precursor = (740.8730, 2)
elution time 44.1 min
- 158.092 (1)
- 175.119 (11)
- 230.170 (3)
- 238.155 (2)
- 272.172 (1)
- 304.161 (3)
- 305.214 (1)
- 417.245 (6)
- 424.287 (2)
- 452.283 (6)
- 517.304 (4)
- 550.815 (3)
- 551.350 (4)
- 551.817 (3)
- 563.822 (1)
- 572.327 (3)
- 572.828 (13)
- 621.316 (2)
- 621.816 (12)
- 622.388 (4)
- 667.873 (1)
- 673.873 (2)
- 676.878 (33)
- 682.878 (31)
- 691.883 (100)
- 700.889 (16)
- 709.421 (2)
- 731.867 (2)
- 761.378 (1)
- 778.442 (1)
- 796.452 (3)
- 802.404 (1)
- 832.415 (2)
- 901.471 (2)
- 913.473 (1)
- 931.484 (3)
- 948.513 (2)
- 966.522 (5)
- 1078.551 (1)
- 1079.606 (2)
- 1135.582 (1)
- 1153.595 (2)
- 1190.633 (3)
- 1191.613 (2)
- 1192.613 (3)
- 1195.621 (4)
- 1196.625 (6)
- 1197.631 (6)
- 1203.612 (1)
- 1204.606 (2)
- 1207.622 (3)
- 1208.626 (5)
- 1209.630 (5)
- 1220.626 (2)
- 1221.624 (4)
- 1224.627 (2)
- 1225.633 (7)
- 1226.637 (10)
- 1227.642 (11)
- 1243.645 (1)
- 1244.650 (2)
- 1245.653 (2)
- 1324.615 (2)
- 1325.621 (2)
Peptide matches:
1. [+304.2071]-FVASSST[+79.9663]IER | 0.50
2. [+304.2071]-FVASSS[+79.9663]TIER | 0.40
3. [+304.2071]-FVASS[+79.9663]STIER | 0.10
Source protein: Catenin delta-2 (CTNND2, Q9UQB3); Residues: 1036-1045; Protein's organism: Homo sapiens
Marked peaks for the leading candidate:
  158.092 y1-NH3
  175.119 y1
  304.161 y2
  305.214 cleaved tag
  417.245 y3
  424.287 a1
  452.283 b1
  551.350 b2
  622.388 b3
  691.883 precursor-H3PO4++
  709.421 b4
  731.867 precursor-H2O++
  761.378 y7-H3PO4
  778.442 b5-H2O
  796.452 b5
  832.415 y8-H3PO4
  931.484 y9-H3PO4
  966.522 b7-H3PO4
  1079.606 b8-H3PO4

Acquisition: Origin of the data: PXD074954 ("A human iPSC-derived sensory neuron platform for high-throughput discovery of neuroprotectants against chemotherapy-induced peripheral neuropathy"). Taxonomy: Homo sapiens. Recorded for this sample: run type: fraction series; extract: Fe-NTA phosphopeptide enrichment; fraction: 22. Protein digestion was performed with trypsin. Data were collected with HCD fragmentation on Orbitrap Ascend.